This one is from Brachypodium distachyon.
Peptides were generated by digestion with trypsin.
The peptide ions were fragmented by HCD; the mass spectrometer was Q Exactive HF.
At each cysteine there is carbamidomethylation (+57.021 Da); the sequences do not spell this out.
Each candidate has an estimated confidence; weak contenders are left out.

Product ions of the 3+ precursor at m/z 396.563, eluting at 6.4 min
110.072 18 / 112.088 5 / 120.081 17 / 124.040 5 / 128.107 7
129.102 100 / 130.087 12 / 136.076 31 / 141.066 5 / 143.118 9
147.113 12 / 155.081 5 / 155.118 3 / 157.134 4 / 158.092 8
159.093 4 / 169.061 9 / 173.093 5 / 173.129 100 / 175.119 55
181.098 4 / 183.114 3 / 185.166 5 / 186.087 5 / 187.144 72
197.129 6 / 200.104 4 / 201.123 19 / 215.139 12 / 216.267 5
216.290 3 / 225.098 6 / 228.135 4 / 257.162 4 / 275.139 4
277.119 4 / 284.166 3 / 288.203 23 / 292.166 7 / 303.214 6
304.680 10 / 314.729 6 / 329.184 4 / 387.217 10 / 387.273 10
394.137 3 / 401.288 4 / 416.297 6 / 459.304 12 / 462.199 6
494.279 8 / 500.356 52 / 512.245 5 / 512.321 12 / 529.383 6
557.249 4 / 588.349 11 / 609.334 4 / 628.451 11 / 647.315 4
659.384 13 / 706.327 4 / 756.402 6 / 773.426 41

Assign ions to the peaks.
mz,ion
175.12,y1
303.21,y2
459.30,y4
588.35,y5
659.38,y6
773.43,y7
387.22,y7(2+)
494.28,y9(2+)
201.12,b2
158.09,y1-NH3
756.40,y7-NH3
183.11,b2-H2O
173.13,a2
329.18,internal TIN
112.09,imm. R-NH3

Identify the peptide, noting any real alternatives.
TVTINAEGVKR, 99%

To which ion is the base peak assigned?
The signal at m/z 173.129 is annotated a2: the first 2 residues (TV), charge 1+, minus CO.

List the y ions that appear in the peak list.
y1, y2, y4, y5, y6, y7 and y9.

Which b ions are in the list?
b2.